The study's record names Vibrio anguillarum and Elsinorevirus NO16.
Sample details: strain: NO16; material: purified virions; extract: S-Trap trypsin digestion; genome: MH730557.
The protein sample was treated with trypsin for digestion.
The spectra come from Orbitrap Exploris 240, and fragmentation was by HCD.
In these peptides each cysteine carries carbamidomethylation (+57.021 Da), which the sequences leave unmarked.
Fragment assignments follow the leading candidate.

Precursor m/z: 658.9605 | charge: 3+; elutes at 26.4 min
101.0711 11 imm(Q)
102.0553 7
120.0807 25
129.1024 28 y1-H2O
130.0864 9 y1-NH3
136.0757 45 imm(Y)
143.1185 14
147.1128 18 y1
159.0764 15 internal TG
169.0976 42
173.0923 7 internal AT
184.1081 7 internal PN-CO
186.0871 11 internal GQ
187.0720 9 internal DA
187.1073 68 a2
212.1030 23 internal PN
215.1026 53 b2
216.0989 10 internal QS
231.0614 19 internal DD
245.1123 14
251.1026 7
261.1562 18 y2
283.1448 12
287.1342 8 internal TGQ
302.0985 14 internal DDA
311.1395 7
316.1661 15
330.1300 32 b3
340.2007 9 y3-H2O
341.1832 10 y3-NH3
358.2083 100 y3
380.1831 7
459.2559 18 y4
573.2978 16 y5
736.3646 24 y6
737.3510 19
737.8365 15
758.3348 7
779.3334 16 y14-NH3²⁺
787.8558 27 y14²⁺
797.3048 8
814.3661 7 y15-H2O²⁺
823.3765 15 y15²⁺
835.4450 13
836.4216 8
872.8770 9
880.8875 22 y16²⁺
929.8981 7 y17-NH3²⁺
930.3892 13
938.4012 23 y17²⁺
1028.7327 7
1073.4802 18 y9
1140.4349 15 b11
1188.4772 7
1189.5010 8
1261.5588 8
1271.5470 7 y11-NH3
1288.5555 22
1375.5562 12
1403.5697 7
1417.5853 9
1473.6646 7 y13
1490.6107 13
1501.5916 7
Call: VDDATGQSQSEVYNTPNK with a sodium ion in place of a proton (+21.982 Da); the site is not settled (highly likely)
Neutral mass: 1973.860 Da